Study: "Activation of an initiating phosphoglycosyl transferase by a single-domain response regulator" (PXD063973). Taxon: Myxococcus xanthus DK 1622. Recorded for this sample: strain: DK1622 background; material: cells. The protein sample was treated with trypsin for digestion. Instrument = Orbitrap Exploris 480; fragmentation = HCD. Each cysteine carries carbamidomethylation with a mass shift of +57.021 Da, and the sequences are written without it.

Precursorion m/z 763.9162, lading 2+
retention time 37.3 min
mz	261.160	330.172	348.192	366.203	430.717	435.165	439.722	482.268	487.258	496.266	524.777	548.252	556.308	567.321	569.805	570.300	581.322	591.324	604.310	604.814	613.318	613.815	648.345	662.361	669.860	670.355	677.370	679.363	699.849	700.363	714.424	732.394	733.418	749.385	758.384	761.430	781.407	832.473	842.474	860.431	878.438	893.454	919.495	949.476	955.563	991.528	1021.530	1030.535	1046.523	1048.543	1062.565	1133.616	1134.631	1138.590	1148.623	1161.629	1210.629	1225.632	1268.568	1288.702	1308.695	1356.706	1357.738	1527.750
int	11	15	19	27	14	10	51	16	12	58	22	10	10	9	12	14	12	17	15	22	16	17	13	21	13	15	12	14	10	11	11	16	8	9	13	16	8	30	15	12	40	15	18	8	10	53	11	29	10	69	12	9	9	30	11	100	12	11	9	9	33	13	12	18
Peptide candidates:
1) VAPATAHLASELFSL 0.99
Modified residues: none
Calculated mass: 1525.8140 Da
Precursor error: +2.5 ppm
Source protein: Pyruvate carboxylase (pyc, Q1D5L2)
Residues: 566-580
Species: Myxococcus xanthus
Neutral mass: 1525.818 Da
Stretches of unproven order: V1-A2, P3-H7, S14-L15
Matched peaks: y(3)-H2O = 348.192, y(3) = 366.203, b(11)++ = 524.777, b(12)++ = 581.322, PATAHL internal = 591.324, b(7) = 648.345, y(13)-H2O++ = 669.860, b(8) = 761.430, b(9) = 832.473, b(10) = 919.495, b(11)-H2O = 1030.535, b(11) = 1048.543, b(12) = 1161.629, b(13) = 1308.695, y(13) = 1356.706